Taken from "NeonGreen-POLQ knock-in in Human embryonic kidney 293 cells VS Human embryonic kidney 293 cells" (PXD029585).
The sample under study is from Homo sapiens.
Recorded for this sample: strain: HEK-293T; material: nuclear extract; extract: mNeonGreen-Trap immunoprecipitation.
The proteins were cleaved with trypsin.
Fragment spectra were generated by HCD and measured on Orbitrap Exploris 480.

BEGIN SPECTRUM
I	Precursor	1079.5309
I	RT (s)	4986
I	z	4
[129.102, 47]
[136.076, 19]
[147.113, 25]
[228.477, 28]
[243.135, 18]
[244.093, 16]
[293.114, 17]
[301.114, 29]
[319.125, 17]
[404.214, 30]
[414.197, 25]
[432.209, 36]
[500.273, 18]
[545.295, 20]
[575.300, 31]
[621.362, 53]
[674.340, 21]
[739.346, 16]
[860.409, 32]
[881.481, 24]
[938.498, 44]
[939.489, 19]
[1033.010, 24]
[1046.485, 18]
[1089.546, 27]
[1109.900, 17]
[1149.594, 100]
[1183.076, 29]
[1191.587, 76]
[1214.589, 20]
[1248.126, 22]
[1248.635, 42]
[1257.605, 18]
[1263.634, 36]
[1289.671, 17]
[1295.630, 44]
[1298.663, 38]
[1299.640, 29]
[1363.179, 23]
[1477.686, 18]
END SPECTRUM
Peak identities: y1-H2O at 129.10, Y immonium at 136.08, y1 at 147.11, int. LE at 243.14, b3-H2O at 244.09, b4-H2O at 301.11, b4 at 319.13, a5 at 404.21, b5-H2O at 414.20, b5 at 432.21, b6 at 545.30, y10++ at 575.30, y5 at 621.36, b7 at 674.34, b14++ at 739.35, b8 at 860.41, y7 at 881.48, y8 at 938.50, y17++ at 1033.01, y18++ at 1089.55, y10 at 1149.59, b22++ at 1183.08, y20++ at 1191.59, y31+++ at 1214.59, y21++ at 1248.13, y21++ iso1 at 1248.64, y32+++ at 1257.61, y11 at 1263.63, y22++ at 1298.66, y23++ at 1363.18, b14 at 1477.69
Possible sequences:
- SSSGLLEWESKSDALETLGFLNHYQMKNPNGPYPYTLK (prob. 99%)
Modified residues: none
Molecular formula: C195H292N48O61S
Error: +0.0 ppm
Backbone bonds with an ion: 19 of 37
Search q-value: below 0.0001
Protein: Heterogeneous nuclear ribonucleoprotein L (HNRNPL, P14866)
Position in protein: 542-579
Organism: Homo sapiens
Neutral mass: 4314.094 Da
Residues the ladder does not order: S1-G4, E9-A14, G19-F20, H23-K27, P29-N30, P32-Y33, P34-L37